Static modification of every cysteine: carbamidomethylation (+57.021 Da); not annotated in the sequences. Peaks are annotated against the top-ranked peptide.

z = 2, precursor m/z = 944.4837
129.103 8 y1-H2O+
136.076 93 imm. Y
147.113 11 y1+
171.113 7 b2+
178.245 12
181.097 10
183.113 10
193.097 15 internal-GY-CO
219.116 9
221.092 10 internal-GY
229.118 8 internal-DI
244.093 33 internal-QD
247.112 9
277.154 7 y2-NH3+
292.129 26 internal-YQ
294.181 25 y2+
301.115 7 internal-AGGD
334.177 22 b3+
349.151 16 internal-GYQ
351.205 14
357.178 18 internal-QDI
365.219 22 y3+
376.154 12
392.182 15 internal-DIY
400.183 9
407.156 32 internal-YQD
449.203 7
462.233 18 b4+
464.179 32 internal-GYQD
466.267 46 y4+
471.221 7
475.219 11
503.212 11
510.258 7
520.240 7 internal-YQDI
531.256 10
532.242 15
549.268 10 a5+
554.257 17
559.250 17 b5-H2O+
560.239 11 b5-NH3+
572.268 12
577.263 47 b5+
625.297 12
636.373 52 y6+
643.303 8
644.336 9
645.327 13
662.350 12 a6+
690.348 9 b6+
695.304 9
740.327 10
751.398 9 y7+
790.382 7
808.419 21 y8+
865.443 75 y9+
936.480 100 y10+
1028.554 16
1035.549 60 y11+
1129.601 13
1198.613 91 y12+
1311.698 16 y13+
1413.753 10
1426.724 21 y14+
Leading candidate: LGYQDIYVAGGDGLTAFK - 0.99
PTMs: none | Explained intensity: 78% | Bond coverage: 15 of 17 | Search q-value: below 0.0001 | Neutral mass: 1886.953 Da

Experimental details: Source organism: Moorella thermoacetica ATCC 39073. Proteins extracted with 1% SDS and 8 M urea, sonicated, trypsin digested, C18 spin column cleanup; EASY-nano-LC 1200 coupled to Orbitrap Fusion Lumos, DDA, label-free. Sample details: strain: ATCC 39073. The peptides result from digestion with trypsin. Spectra were recorded on Orbitrap Fusion Lumos using HCD fragmentation.